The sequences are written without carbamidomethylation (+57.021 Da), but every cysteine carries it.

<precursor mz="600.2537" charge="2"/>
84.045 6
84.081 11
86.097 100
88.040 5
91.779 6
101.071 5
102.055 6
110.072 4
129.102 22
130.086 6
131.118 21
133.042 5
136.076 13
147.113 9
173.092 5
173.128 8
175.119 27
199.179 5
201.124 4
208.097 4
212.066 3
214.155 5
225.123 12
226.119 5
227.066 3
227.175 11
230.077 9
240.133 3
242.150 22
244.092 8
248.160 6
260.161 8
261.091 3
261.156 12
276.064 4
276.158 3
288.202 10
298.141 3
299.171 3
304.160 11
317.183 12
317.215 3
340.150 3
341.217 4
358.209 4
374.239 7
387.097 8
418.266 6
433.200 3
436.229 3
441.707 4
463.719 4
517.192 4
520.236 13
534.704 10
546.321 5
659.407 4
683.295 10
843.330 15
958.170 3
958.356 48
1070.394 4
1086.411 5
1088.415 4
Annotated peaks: {"y1 +R": 175.119, "y2 +E": 304.160, "y3 +E": 433.200, "y4 +S": 520.236, "y5 +Y": 683.295, "y6 +C": 843.330, "y7 +D": 958.356, "y8 +Q": 1086.411, "b2 +IQ": 242.150, "y8-H2O++": 534.704, "b2-NH3": 225.123, "b3-NH3": 340.150, "a2": 214.155, "int. QD": 244.092, "int. DC": 276.064, "immonium E-H2O": 84.045, "immonium L/I": 86.097, "immonium D": 88.040, "immonium Q": 101.071, "immonium E": 102.055, "immonium C(cam)": 133.042, "immonium Y": 136.076}
Likeliest peptide: IQDCYSEER - very strong
Modified residues: only the fixed ones
Elemental formula: C48H74N14O20S
Matched intensity: 56%
Source protein: ABPBG20 (Scgb2b20, J3QK77)
Neutral mass: 1198.493 Da

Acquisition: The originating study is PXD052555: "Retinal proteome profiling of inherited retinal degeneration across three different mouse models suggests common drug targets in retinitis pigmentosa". The sample was taken from Mus musculus. Retinal proteomes of inherited retinal degeneration mouse models were compared with age- and sex-matched wild-type mice to find shared disease pathways and possible drug targets in retinitis pigmentosa. This set holds the rd10 cohort reared in darkness to postnatal day 28, then moved to cyclic light and sampled at postnatal day 38, with 6 rd10 and 6 wild-type retinas analysed by data-dependent acquisition. Sample conditions: material: retina; genotype: Pde6b rd10 homozygous; health: retinitis pigmentosa model; time: postnatal day 38; setting: dark rearing to postnatal day 28, then cyclic light rearing for 9 days; sex: male. Protein digestion was performed with trypsin. These are HCD spectra acquired on Q Exactive.